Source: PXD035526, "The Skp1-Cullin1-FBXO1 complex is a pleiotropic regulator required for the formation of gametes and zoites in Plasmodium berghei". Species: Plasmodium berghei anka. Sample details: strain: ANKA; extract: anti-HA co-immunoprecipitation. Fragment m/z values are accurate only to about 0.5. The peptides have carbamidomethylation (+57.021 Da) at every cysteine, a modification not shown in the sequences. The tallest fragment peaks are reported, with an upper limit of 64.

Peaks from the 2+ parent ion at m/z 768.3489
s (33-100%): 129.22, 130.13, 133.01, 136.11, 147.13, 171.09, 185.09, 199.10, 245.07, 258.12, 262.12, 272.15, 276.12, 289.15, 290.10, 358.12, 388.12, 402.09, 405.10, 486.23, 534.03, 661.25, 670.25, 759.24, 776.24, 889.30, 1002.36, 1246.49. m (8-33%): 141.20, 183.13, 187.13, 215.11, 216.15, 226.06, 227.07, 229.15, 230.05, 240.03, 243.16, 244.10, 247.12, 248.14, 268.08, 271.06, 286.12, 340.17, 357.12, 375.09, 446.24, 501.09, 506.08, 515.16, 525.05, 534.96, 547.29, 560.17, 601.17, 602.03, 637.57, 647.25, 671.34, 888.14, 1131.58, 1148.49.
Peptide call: CEDELIDTNAVEK
Assignment confidence: confident, 99%
PTMs: only the fixed ones
Molecular formula: C62H102N16O27S
Theoretical neutral mass: 1534.6821 Da
Precursor mass error: +0.7 ppm
Intensity explained: 42%
Bonds covered: 11 of 12
Neutral mass: 1534.683 Da
Residues whose order the peaks leave open: C1-E2
Ion assignments:
133.01,a1
147.13,y1
262.12,a2
276.12,y2
290.10,b2
357.12,y3-H2O
375.09,y3
405.10,b3
446.24,y4
506.08,a4
534.03,b4
560.17,y5
647.25,b5
661.25,y6
759.24,precursor-H2O 2+
776.24,y7
889.30,y8
1002.36,y9
1131.58,y10
1246.49,y11